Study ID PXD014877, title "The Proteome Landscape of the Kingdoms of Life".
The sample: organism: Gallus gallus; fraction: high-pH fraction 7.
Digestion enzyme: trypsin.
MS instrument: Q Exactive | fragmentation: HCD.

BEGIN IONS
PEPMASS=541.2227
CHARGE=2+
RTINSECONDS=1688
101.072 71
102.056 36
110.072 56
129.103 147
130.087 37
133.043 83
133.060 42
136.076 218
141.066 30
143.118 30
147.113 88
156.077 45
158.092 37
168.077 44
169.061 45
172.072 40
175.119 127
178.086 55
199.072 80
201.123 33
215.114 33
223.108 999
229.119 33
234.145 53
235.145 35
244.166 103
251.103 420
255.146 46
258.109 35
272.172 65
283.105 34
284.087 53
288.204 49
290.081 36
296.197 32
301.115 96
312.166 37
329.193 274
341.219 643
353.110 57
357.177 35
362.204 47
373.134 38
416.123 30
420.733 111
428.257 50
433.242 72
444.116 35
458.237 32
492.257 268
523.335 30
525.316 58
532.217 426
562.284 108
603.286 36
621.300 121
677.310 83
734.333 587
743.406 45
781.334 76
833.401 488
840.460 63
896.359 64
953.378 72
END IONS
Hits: {"QGDC[Carbamidomethyl]EYGPR": 0.99}
Mods: carbamidomethylation on C4 | Elemental formula: C43H64N14O17S | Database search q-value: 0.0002 | Taxon: Gallus gallus | Cleavage: one end was not made by the enzyme | Order not fixed by the main ion series: none
Identified fragments: 101.072 (a1); 102.056 (immonium E); 133.043 (immonium C(cam)); 136.076 (immonium Y); 158.092 (a2); 168.077 (b2-H2O); 169.061 (b2-NH3); 175.119 (y1); 255.146 (y2-NH3); 272.172 (y2); 283.105 (b3-H2O); 284.087 (b3-NH3); 301.115 (b3); 312.166 (y3-NH3); 329.193 (y3); 444.116 (b4-NH3); 492.257 (y4); 532.217 (parent-H2O++); 603.286 (y5-H2O); 621.300 (y5); 781.334 (y6); 896.359 (y7); 953.378 (y8)